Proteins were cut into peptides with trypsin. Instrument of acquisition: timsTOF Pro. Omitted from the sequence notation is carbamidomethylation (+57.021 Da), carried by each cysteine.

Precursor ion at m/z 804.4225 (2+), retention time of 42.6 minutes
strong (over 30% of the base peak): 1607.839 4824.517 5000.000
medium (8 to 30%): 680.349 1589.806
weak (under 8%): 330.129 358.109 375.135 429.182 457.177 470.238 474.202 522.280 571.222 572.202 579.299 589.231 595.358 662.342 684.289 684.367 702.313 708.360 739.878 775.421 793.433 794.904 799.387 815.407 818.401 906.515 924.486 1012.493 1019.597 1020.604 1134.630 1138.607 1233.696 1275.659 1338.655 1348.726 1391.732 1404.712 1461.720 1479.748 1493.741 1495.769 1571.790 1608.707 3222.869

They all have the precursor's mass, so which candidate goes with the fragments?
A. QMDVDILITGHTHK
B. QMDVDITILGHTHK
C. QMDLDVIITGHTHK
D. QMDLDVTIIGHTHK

A, which is QMDVDILITGHTHK. For the b and y ions, the match counts are 15 for A, 13 for B, 12 for C and 9 for D.

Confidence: highly likely, 90%
Fragment matches: 680.349 is y6 | 906.515 is y8 | 793.433 is y7 | 1134.630 is y10 | 572.202 is b5-NH3 | 579.299 is y5 | 1461.720 is b13 | 589.231 is b5 | 1348.726 is y12 | 375.135 is b3 | 1012.493 is b9-NH3 | 1233.696 is y11 | 815.407 is b7 | 457.177 is b4-NH3 | 702.313 is b6 | 571.222 is b5-H2O | 522.280 is y4 | 474.202 is b4 | 1019.597 is y9 | 775.421 is y7-H2O | 358.109 is b3-NH3 | 330.129 is internal DVD | 662.342 is y6-H2O